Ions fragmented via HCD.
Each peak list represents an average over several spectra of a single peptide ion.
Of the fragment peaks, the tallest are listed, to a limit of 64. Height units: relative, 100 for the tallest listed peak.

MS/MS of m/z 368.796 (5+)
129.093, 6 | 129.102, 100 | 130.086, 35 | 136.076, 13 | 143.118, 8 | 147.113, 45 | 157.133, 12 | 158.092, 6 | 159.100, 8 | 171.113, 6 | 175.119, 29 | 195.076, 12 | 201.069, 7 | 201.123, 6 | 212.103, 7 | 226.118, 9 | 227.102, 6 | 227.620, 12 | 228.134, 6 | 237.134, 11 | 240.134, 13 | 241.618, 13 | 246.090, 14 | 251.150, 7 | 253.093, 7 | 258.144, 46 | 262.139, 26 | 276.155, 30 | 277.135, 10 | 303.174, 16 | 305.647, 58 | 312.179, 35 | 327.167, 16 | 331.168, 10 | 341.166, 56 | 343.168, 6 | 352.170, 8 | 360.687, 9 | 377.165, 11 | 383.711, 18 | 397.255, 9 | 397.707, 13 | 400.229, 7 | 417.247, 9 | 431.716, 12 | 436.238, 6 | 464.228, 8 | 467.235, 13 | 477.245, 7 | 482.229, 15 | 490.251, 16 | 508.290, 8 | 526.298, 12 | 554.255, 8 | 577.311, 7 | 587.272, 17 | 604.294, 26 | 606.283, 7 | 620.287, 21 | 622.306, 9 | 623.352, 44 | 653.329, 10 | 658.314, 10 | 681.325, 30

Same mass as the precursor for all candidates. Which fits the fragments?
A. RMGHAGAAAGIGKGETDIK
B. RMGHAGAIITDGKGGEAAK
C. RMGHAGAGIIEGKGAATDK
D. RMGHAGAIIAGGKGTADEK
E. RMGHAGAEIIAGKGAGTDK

D, namely RMGHAGAIIAGGKGTADEK.

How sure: secure
Interpreted peaks:
129.102	y1-H2O
130.086	y1-NH3
147.113	y1
241.618	b4²⁺
258.144	y2-H2O
276.155	y2
277.135	b5²⁺
305.647	b6²⁺
341.166	b7²⁺
397.707	b8²⁺
431.716	y9²⁺
467.235	y10²⁺
482.229	b4
620.287	y6
653.329	a7
681.325	b7